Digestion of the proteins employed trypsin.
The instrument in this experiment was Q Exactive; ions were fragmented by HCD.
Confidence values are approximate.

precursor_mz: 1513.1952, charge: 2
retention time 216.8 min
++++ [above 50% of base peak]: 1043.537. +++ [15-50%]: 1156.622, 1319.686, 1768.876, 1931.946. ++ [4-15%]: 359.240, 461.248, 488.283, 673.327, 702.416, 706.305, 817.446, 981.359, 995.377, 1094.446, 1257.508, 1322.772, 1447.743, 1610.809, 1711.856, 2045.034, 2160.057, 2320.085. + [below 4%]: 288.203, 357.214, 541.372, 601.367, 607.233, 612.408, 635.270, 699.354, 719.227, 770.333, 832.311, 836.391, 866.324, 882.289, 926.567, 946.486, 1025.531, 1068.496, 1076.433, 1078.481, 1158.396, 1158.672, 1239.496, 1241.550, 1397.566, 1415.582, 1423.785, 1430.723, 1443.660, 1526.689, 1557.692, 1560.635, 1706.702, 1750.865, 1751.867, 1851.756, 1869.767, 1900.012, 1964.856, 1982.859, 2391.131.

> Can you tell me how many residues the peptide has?
26 residues.

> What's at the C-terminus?
Arginine, symbol R.

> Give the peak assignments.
{"y(2)+ +IR": 288.203, "y(3)+ +A": 359.240, "y(4)+ +E": 488.283, "y(5)+ +L": 601.367, "y(6)+ +T": 702.416, "y(7)+ +D": 817.446, "y(8)+ +E": 946.486, "y(9)+ +P": 1043.537, "y(10)+ +L": 1156.622, "y(11)+ +Y": 1319.686, "y(12)+ +Q": 1447.743, "y(13)+ +Y": 1610.809, "y(14)+ +T": 1711.856, "y(15)+ +G": 1768.876, "y(16)+ +Y": 1931.946, "y(17)+ +L": 2045.034, "y(18)+ +D": 2160.057, "y(19)+ +C(+57.02)": 2320.085, "y(20)+ +A": 2391.131, "b(6)+": 635.270, "b(7)+ +A": 706.305, "b(9)+ +C(+57.02)D": 981.359, "b(10)+ +L": 1094.446, "b(11)+ +Y": 1257.508, "b(13)+ +GT": 1415.582, "b(15)+ +YQ": 1706.702, "b(16)+ +Y": 1869.767, "b(17)+ +L": 1982.859, "y(9)-H2O+": 1025.531, "y(12)-NH3+": 1430.723, "y(15)-H2O+": 1750.865, "b(10)-H2O+": 1076.433, "b(11)-H2O+": 1239.496, "b(13)-H2O+": 1397.566, "b(14)-H2O+": 1560.635, "b(16)-H2O+": 1851.756, "b(17)-H2O+": 1964.856, "y(15)-H2O+ isotope": 1751.867}

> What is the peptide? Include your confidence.
VYAGDEAC(+57.02)DLYGTYQYLPEDTLEAIR
Probability correct: 0.99

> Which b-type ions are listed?
b6, b7, b9, b10, b11, b13, b15, b16 and b17.

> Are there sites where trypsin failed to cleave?
Missed cleavages: none.